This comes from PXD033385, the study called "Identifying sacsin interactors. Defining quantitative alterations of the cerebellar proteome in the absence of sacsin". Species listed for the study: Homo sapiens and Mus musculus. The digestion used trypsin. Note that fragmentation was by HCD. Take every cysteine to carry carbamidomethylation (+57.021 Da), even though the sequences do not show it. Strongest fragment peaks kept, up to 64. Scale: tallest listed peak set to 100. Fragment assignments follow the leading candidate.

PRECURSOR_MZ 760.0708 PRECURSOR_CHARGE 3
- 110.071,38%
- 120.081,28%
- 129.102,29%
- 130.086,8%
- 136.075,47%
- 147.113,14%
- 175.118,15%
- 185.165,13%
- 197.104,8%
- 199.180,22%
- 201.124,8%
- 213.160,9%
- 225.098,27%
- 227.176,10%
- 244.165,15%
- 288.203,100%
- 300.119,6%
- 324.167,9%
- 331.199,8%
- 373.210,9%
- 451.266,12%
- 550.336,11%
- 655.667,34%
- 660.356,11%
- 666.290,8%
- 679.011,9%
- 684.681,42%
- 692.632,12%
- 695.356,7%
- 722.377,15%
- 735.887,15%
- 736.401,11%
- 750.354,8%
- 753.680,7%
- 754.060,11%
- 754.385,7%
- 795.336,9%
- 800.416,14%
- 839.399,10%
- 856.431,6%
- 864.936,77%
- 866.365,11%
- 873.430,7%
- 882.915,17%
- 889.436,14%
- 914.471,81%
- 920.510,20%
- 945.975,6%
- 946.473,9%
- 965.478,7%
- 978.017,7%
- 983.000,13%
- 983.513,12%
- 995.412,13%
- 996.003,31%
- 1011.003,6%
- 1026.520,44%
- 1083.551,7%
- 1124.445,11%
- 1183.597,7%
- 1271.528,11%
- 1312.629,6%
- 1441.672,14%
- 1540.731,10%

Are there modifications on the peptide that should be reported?
No.

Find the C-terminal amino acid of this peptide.
R, arginine.

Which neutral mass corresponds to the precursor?
2277.191 Da, the result of (m/z minus 1.00728) times 3.

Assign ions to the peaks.
- y(1) +R, 175.118
- y(2) +L, 288.203
- y(5)^2 +RWD, 373.210
- y(12)^2, 735.887
- y(13)^2 +E, 800.416
- y(14)^2 +E, 864.936
- y(15)^2 +V, 914.471
- y(16)^2 +H, 983.000
- y(16)^3, 655.667
- y(17)^2 +S, 1026.520
- y(17)^3, 684.681
- y(18)^3 +L, 722.377
- b(2) +IL, 227.176
- b(4) +SH, 451.266
- b(5) +V, 550.336
- b(17)^2, 996.003
- y(14)-NH3^2, 856.431
- a(2), 199.180
- parent-H2O^3, 754.060
- int(SH-CO), 197.104
- int(LS), 201.124
- int(SH), 225.098
- int(SHV), 324.167
- immonium H, 110.071

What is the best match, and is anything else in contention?
1. ILSHVEEGNVVQLDRWDLR - 99%